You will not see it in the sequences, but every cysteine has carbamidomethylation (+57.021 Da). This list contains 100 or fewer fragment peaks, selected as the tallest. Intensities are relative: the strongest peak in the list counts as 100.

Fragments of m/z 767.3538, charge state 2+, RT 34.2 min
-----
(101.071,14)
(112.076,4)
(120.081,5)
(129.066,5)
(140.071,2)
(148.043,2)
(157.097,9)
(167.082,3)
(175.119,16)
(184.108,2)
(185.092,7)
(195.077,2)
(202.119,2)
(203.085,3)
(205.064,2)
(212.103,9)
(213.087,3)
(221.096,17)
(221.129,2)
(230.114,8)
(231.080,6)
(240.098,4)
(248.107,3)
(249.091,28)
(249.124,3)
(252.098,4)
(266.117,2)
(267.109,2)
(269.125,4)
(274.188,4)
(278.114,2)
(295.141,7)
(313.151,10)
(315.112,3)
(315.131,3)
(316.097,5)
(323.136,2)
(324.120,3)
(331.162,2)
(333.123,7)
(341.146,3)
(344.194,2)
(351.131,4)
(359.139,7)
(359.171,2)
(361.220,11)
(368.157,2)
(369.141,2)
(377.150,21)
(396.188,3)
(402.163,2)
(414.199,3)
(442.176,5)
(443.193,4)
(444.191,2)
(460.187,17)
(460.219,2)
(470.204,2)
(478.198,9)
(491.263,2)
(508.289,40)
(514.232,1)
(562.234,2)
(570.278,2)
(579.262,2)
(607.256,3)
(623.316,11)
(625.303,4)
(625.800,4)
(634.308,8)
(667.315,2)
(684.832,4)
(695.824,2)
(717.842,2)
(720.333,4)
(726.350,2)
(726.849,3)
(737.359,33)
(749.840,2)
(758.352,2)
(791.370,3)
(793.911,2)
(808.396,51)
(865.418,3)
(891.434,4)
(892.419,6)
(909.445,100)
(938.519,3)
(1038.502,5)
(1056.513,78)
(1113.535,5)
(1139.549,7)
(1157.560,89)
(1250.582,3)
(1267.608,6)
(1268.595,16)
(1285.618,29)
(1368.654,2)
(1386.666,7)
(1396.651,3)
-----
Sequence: M[+15.9949]TQTFTANDFSVR
Estimated probability: 0.99
Calculated monoisotopic mass: 1532.6929 Da
Precursor mass error: +0.1 ppm
Explained intensity: 82%
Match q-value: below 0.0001
Measured neutral mass: 1532.693 Da
Order taken from the database: none
What each peak is:
y8 909.445
y10 1157.560
y9 1056.513
y7 808.396
y4 508.289
y6 737.359
y11 1285.618
b2 249.091
b3 377.150
b4-H2O 460.187
a2 221.096
y1 175.119
y11-NH3 1268.595
imm Q 101.071
y5 623.316
y3 361.220
b3-CH4SO 313.151
internal TQ-H2O 212.103
b4 478.198
y11-H2O++ 634.308
internal TQ 230.114
y10-H2O 1139.549
b3-H2O 359.139
b2-CH4SO 185.092
y12 1386.666
y11-H2O 1267.608
y8-NH3 892.419
b2-H2O 231.080
imm F 120.081
y9-H2O 1038.502
y2 274.188
y12-H2O++ 684.832
y6-NH3 720.333
y8-H2O 891.434
b5-H2O 607.256
b4-CH4SO 414.199
internal TF 249.124
y7-NH3 791.370
y7-NH3++ 396.188
internal TQ-CO 202.119
y12-H2O 1368.654
internal TF-CO 221.129
internal TQT 331.162
y10-H2O++ 570.278
y3-NH3 344.194
p-H2O++ 758.352
y4-NH3 491.263
internal TAND 402.163

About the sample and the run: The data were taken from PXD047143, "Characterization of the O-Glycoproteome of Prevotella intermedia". Biological source: Prevotella intermedia ATCC 25611 = DSM 20706. Sample conditions: strain: ATCC 25611. Digestion: trypsin. The mass spectrometer used for acquisition was Orbitrap Fusion Lumos.